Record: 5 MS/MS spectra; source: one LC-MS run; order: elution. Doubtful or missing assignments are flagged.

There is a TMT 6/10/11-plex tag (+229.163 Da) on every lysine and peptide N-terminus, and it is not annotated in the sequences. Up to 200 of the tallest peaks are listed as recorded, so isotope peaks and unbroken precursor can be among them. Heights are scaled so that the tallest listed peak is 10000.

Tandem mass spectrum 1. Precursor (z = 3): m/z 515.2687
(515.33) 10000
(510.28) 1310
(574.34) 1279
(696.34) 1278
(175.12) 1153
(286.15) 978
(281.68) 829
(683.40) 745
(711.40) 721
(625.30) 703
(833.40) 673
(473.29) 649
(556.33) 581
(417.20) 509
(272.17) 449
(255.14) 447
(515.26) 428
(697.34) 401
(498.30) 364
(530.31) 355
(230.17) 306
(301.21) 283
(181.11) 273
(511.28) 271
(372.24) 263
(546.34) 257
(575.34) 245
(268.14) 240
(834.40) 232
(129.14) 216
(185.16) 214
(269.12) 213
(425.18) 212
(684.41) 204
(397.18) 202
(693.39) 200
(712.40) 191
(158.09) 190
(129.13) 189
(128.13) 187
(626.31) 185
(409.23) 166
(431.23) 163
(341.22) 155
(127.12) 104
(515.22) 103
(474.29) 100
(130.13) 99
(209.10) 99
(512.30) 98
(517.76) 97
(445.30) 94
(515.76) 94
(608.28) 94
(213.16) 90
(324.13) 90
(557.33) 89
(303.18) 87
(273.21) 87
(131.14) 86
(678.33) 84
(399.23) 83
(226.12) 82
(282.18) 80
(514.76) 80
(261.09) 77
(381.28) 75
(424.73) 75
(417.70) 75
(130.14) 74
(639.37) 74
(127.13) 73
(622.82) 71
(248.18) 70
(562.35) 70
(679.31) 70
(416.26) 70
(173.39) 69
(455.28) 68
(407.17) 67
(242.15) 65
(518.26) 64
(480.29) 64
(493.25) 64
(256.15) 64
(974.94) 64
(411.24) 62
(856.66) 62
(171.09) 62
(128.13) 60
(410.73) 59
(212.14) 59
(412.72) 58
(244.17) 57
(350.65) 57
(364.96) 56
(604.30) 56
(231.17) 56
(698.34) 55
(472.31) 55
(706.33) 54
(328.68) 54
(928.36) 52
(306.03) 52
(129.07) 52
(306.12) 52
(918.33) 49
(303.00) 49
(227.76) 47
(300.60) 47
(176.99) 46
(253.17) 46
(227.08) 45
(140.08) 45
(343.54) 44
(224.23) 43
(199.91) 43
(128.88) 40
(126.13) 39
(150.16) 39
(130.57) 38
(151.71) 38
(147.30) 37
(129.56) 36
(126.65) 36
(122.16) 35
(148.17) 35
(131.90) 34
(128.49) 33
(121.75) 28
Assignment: AATTHHADTHPR
Chance of being right: 0.99
Explained intensity: 49% | Protein match: Integrase catalytic domain-containing protein (ORF, V9GZW9) | Precursor neutral mass: 1542.784 Da | Order taken from the database: none
Matched peaks: y4 510.28, b4 574.34, y6 696.34, y1 175.12, a5 683.40, b5 711.40, y5 625.30, y7 833.40, b3 473.29, b4-18 556.33, y7^2 417.20, y2 272.17, y2-17 255.14, y6 M+1 697.34, tag ion 230.17, b1 301.21, int(HA-28) 181.11, y4 M+1 511.28, b2 372.24, a4 546.34, b4 M+1 575.34, y7 M+1 834.40, reporter ion 129.14, int(HADT) 425.18, a5 M+1 684.41, b5-18 693.39, b5 M+1 712.40, y1-17 158.09, reporter ion 129.13, reporter ion 128.13, y5 M+1 626.31, y3 409.23, reporter ion 127.12, b3 M+1 474.29, reporter ion 130.13, int(HA) 209.10, b8^2 517.76, a3 445.30, y5-17 608.28, int(HAD) 324.13, b4-18 M+1 557.33, a1 273.21, reporter ion 131.14, y6-18 678.33, b6^2 424.73, y7^2 M+1 417.70, reporter ion 130.14, reporter ion 127.13, y6-17 679.31, b3-18 455.28, b8^2 M+1 518.26, y4-17 493.25, y2-17 M+1 256.15, reporter ion 128.13, tag ion M+1 231.17, y6 M+2 698.34, reporter ion 126.13

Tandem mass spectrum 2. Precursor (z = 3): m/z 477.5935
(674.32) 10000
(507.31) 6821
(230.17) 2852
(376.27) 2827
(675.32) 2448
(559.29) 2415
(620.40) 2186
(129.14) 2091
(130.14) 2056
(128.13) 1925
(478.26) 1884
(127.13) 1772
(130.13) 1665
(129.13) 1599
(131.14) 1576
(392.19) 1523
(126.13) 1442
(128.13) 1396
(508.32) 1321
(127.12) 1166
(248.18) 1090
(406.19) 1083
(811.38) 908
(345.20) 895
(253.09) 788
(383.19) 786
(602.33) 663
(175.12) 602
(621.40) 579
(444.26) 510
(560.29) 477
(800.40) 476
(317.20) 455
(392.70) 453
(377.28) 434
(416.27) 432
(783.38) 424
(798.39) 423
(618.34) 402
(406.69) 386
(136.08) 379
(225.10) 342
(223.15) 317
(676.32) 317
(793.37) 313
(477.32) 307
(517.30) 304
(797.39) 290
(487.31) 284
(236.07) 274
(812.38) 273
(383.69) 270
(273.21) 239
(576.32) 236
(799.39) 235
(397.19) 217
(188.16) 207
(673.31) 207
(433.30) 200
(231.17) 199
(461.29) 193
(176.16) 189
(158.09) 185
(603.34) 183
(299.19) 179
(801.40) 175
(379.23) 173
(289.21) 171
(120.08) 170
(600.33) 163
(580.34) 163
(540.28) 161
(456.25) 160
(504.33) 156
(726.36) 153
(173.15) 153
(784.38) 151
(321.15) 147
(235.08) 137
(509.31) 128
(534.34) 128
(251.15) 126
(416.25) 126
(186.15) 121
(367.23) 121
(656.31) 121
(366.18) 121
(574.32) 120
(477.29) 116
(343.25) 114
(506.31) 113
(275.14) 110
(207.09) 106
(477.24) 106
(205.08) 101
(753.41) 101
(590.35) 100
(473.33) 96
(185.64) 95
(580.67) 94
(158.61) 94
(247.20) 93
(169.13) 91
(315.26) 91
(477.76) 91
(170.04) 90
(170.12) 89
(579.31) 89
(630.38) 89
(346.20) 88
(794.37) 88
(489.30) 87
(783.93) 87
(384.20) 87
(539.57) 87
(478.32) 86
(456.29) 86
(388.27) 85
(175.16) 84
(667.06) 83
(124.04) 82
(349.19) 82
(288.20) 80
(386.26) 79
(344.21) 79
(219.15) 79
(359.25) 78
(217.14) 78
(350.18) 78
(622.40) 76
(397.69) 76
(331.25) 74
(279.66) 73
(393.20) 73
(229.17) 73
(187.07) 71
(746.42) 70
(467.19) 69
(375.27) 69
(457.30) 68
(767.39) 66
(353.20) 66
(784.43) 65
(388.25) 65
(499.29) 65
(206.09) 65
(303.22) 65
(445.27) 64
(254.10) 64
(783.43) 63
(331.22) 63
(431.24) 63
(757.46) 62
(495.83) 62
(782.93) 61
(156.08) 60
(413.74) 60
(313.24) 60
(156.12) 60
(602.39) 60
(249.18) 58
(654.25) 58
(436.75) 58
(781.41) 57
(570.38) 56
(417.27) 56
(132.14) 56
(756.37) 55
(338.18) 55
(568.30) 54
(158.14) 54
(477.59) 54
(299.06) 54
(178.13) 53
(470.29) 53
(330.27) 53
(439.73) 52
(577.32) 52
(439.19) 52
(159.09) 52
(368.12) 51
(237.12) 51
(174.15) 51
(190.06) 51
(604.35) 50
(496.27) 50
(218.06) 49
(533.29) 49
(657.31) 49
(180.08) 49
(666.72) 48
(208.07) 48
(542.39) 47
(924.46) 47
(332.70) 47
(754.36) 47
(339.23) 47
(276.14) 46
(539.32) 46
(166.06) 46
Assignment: DVDDHIMK
Chance of being right: 0.98
Explained intensity: 73% | Protein match: Putative helicase Ski2 (tst, Q9BI21) | Precursor neutral mass: 1429.759 Da | Order taken from the database: none
Matched peaks: b4 674.32, y2 507.31, tag ion 230.17, y1 376.27, b4 M+1 675.32, b3 559.29, y3 620.40, reporter ion 129.14, reporter ion 130.14, reporter ion 128.13, reporter ion 127.13, reporter ion 130.13, reporter ion 129.13, reporter ion 131.14, reporter ion 126.13, reporter ion 128.13, y2 M+1 508.32, reporter ion 127.12, b5^2 406.19, b5 811.38, b1 345.20, int(DH) 253.09, y3 M+1 621.40, b2 444.26, b3 M+1 560.29, a1 317.20, y1 M+1 377.28, a2 416.27, a5 783.38, b5^2 M+1 406.69, int(DH-28) 225.10, int(HI-28) 223.15, b4 M+2 676.32, b5-18 793.37, b5 M+1 812.38, b5-18^2 397.19, tag ion M+1 231.17, y4^2 379.23, a5 M+1 784.38, int(HI) 251.15, b4-18 656.31, int(DHI) 366.18, b1 M+1 346.20, b5-18 M+1 794.37, y2-18 489.30, y1-17 359.25, y3 M+2 622.40, b5-18^2 M+1 397.69, int(VDDH) 467.19, b2 M+1 445.27, int(DH) M+1 254.10, y4 757.46, y3-18 602.39, y5^2 436.75, a2 M+1 417.27, reporter ion M+1 132.14, precursor^3 477.59, int(DDH) 368.12, b4-18 M+1 657.31, b6 924.46

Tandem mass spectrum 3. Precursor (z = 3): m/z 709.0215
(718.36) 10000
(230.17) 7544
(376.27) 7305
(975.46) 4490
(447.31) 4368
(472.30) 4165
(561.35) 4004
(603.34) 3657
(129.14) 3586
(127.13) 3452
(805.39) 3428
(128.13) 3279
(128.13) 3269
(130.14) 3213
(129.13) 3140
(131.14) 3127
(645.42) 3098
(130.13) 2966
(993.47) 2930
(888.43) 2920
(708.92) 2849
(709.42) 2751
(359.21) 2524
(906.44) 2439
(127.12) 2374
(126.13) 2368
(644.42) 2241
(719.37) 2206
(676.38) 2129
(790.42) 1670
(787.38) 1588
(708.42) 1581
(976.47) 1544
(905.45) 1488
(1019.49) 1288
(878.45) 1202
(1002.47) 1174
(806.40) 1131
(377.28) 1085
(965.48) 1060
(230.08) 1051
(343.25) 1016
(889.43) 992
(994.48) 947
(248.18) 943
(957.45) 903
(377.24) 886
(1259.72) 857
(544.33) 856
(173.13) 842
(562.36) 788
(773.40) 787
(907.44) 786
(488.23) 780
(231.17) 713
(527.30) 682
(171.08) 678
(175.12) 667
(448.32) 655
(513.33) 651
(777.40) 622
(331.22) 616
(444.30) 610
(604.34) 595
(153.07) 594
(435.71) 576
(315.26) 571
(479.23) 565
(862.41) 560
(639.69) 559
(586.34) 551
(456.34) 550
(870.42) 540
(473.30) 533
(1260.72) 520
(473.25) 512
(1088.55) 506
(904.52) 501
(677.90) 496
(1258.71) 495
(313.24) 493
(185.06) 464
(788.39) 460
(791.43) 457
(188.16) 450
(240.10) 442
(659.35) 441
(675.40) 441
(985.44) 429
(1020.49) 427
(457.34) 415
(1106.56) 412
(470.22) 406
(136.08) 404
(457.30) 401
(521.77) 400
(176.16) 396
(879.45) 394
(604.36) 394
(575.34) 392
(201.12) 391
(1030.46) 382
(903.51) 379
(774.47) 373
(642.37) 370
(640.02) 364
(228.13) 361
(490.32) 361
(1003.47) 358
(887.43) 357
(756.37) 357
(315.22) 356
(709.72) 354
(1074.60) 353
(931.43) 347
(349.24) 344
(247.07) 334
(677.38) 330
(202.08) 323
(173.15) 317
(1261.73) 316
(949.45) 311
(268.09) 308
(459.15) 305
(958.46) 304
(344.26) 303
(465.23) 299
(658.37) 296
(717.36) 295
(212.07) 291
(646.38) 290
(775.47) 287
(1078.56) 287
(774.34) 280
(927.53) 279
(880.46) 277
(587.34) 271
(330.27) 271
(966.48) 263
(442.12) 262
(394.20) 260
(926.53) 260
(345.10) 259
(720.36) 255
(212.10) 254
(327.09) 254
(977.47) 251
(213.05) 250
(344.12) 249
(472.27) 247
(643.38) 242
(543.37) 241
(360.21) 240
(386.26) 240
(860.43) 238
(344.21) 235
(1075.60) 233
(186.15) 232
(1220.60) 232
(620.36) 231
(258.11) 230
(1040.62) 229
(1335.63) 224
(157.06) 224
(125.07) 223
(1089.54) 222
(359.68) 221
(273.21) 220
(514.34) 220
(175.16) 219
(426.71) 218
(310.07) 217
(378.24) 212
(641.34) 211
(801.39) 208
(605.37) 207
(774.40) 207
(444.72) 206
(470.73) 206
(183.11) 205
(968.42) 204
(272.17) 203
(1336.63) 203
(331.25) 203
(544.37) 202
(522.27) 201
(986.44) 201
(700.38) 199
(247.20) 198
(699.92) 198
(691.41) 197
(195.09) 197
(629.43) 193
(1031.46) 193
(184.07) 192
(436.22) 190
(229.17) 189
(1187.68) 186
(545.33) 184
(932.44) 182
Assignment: ELMDSTSLNDNDNAK
Chance of being right: 0.99
Explained intensity: 71% | Protein match: Quaking related 54B, isoform E (qkr54B, A0A0B4KFT9) | Precursor neutral mass: 2124.043 Da | Order taken from the database: none
Matched peaks: b4 718.36, tag ion 230.17, y1 376.27, b7-18 975.46, y2 447.31, b2 472.30, y3 561.35, b3 603.34, reporter ion 129.14, reporter ion 127.13, b5 805.39, reporter ion 128.13, reporter ion 128.13, reporter ion 130.14, reporter ion 129.13, reporter ion 131.14, reporter ion 130.13, b7 993.47, b6-18 888.43, b1 359.21, b6 906.44, reporter ion 127.12, reporter ion 126.13, b4 M+1 719.37, y4 676.38, y5 790.42, b5-18 787.38, b7-18 M+1 976.47, y6 905.45, y7 1019.49, a6 878.45, y7-17 1002.47, b5 M+1 806.40, y1 M+1 377.28, a7 965.48, int(ND) 230.08, b6-18 M+1 889.43, b7 M+1 994.48, y3-17 544.33, int(SL-28) 173.13, y3 M+1 562.36, y5-17 773.40, b6 M+1 907.44, tag ion M+1 231.17, y2 M+1 448.32, a5 777.40, a1 331.22, a2 444.30, b3 M+1 604.34, b2 M+1 473.30, b8-18 1088.55, b5-18 M+1 788.39, y5 M+1 791.43, y4-17 659.35, y7 M+1 1020.49, b8 1106.56, a6 M+1 879.45, a3 575.34, int(SL) 201.12, int(LN) 228.13, y7-17 M+1 1003.47, y6-18 887.43, int(MD) 247.07, y4 M+1 677.38, int(ND-28) 202.08, int(NDND) 459.15, y4-18 658.37, a8 1078.56, a6 M+2 880.46, a7 M+1 966.48, int(DND) 345.10, b4 M+2 720.36, b7-18 M+2 977.47, int(NDN) 344.12, b1 M+1 360.21, b9 1220.60, b10 1335.63, b8-18 M+1 1089.54, y5-17 M+1 774.40, y6-17^2 444.72, int(SL-18) 183.11, b10 M+1 1336.63, y3-17 M+1 545.33

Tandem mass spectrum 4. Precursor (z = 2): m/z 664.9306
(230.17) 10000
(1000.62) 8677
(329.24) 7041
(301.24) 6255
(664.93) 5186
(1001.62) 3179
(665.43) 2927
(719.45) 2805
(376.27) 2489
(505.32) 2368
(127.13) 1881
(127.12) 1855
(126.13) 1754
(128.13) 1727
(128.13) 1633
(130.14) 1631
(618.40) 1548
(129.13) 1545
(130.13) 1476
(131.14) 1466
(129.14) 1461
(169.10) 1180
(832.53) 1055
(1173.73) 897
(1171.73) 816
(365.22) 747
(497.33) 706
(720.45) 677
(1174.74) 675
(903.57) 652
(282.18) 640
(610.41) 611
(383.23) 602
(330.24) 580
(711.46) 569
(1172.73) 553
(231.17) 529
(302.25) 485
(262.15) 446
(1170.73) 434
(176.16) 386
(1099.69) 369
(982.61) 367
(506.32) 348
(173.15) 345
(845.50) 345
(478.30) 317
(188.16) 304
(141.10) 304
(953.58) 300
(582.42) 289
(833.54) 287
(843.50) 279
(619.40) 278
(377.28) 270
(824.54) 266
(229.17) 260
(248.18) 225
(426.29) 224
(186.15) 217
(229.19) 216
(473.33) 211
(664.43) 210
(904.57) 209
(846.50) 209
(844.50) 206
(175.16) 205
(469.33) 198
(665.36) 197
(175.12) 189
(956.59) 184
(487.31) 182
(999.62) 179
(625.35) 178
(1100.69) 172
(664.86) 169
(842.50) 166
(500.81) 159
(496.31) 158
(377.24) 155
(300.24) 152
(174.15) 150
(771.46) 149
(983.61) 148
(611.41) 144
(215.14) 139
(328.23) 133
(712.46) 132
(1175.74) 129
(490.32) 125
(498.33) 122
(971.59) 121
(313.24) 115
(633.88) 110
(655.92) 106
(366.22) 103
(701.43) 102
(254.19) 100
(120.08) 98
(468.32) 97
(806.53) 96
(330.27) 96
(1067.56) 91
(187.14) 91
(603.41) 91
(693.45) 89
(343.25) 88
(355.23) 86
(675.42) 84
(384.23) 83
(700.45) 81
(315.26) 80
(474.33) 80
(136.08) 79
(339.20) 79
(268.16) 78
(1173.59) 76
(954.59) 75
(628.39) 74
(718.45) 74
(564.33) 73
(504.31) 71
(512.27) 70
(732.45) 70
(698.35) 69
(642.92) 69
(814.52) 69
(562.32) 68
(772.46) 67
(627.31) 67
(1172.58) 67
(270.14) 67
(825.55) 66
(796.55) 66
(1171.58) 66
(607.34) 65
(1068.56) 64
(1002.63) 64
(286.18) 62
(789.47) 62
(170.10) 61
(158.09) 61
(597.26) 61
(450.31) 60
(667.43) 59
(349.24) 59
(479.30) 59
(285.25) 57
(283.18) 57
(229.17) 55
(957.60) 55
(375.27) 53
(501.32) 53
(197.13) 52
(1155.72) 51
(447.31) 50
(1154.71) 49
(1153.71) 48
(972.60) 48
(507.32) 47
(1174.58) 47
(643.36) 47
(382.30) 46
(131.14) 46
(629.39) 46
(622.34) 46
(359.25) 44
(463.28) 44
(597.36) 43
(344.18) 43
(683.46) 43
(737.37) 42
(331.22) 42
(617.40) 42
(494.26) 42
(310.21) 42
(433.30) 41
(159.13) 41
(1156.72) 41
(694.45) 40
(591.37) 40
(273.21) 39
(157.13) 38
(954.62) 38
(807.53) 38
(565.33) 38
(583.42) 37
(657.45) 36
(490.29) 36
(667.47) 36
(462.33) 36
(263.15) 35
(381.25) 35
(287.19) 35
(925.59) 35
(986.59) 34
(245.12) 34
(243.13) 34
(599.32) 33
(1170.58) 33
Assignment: VPAITIEK
Chance of being right: 0.98
Explained intensity: 84% | Protein match: Farmer, isoform H (frm, B7Z0B9) | Precursor neutral mass: 1327.847 Da | Order taken from the database: none
Matched peaks: tag ion 230.17, y7 1000.62, b1 329.24, a1 301.24, precursor^2 664.93, y7 M+1 1001.62, precursor^2 M+1 665.43, y4 719.45, y1 376.27, y2 505.32, reporter ion 127.13, reporter ion 127.12, reporter ion 126.13, reporter ion 128.13, reporter ion 128.13, reporter ion 130.14, y3 618.40, reporter ion 129.13, reporter ion 130.13, reporter ion 131.14, reporter ion 129.14, int(PA) 169.10, y5 832.53, b3 497.33, y4 M+1 720.45, y6 903.57, int(PAI) 282.18, b4 610.41, int(PAIT) 383.23, b1 M+1 330.24, b5 711.46, tag ion M+1 231.17, a1 M+1 302.25, y7-18 982.61, y2 M+1 506.32, int(PA-28) 141.10, b7 953.58, a4 582.42, y5 M+1 833.54, y3 M+1 619.40, y1 M+1 377.28, b6 824.54, b2 426.29, y6 M+1 904.57, a3 469.33, y2-18 487.31, int(PAITIE) 625.35, y7^2 500.81, int(PAITI) 496.31, y7-18 M+1 983.61, b4 M+1 611.41, int(IT) 215.14, b5 M+1 712.46, b3 M+1 498.33, precursor-18^2 655.92, y4-18 701.43, b6-18 806.53, int(IT-28) 187.14, b5-18 693.45, int(PAIT) M+1 384.23, int(AIT-18) 268.16, b7 M+1 954.59, y5-18 814.52, b6 M+1 825.55, a6 796.55, y7 M+2 1002.63, int(AIT) 286.18, int(PA) M+1 170.10, int(PAI) M+1 283.18, y7^2 M+1 501.32, int(IT-18) 197.13, reporter ion 131.14, y1-17 359.25, int(TIE) 344.18, a5 683.46, b5-18 M+1 694.45, b6-18 M+1 807.53, a4 M+1 583.42, a7 925.59, int(IE) 243.13

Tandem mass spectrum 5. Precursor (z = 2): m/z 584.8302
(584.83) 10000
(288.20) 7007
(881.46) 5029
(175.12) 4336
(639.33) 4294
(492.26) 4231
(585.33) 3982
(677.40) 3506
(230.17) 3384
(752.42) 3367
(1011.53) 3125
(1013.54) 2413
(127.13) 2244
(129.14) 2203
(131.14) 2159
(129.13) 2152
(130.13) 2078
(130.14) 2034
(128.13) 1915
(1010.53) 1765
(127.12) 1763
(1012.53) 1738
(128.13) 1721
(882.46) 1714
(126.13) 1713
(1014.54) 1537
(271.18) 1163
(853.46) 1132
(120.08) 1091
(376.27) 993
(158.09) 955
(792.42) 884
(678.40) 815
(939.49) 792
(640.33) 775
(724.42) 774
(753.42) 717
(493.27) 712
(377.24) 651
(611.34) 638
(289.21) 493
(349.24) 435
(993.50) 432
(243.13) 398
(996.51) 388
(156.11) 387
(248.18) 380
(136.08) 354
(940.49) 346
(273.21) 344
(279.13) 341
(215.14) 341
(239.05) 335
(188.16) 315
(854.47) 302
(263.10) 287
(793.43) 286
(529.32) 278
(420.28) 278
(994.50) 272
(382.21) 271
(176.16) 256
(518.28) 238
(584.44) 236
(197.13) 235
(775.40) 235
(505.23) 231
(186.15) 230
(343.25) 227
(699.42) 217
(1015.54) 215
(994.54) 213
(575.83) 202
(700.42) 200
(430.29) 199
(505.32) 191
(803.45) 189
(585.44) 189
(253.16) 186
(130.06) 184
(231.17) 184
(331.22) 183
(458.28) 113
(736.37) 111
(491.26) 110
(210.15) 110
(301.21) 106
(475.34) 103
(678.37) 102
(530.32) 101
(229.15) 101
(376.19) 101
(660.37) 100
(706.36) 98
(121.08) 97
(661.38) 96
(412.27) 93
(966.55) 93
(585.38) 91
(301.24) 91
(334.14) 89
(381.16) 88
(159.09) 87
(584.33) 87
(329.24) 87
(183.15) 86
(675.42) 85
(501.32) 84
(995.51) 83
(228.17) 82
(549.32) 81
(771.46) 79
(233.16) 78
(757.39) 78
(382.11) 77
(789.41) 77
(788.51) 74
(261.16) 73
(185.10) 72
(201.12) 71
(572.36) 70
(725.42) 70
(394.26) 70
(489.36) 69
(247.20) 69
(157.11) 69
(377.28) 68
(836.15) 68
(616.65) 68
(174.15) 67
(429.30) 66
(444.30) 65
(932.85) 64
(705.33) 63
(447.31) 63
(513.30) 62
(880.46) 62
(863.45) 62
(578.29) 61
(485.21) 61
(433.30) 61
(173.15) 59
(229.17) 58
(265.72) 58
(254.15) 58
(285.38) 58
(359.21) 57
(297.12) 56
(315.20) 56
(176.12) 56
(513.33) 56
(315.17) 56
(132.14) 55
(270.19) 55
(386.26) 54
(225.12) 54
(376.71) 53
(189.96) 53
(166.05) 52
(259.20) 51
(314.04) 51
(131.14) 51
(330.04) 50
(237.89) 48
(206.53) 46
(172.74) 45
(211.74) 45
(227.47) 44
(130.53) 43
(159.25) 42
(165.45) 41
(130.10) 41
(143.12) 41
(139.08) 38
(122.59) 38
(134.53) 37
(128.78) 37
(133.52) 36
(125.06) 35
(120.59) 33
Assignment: FDFLEIR
Chance of being right: 0.80
Close rivals: other (confidence 0.20)
Precursor neutral mass: 1167.646 Da
Matched peaks: precursor^2 584.83, y2 288.20, b5 881.46, y1 175.12, b3 639.33, b2 492.26, precursor^2 M+1 585.33, y5 677.40, tag ion 230.17, b4 752.42, reporter ion 127.13, reporter ion 129.14, reporter ion 131.14, reporter ion 129.13, reporter ion 130.13, reporter ion 130.14, reporter ion 128.13, reporter ion 127.12, reporter ion 128.13, b5 M+1 882.46, reporter ion 126.13, y2-17 271.18, a5 853.46, imm. F 120.08, y1-17 158.09, y6 792.42, y5 M+1 678.40, b3 M+1 640.33, a4 724.42, b4 M+1 753.42, b2 M+1 493.27, b1 377.24, a3 611.34, y2 M+1 289.21, a1 349.24, int(LE) 243.13, int(LE-28) 215.14, a5 M+1 854.47, int(DF) 263.10, y6 M+1 793.43, y6-17 775.40, int(DFLE) 505.23, b6 994.54, precursor-18^2 575.83, tag ion M+1 231.17, int(DFL) 376.19, y5-17 660.37, imm. F M+1 121.08, a6 966.55, int(FL-28) 233.16, int(FL) 261.16, a4 M+1 725.42, y1-18 157.11, y4-17 513.30, b5-18 863.45, y1 M+1 176.12, reporter ion M+1 132.14, y2-18 270.19, int(LE-18) 225.12, reporter ion 131.14

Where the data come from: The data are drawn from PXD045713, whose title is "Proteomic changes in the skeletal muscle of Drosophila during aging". Species sampled: Drosophila melanogaster. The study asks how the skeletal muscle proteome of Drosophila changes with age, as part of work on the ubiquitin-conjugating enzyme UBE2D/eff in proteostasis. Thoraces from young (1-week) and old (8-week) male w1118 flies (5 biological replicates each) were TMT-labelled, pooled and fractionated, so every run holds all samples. Experimental condition: run type: fraction series; strain: w1118; material: thorax (skeletal muscle), male; mixed conditions: age 1 week and 8 weeks; fraction: 3. The proteins underwent trypsin digestion. Fragmentation was carried out by HCD, with Orbitrap Fusion as the instrument.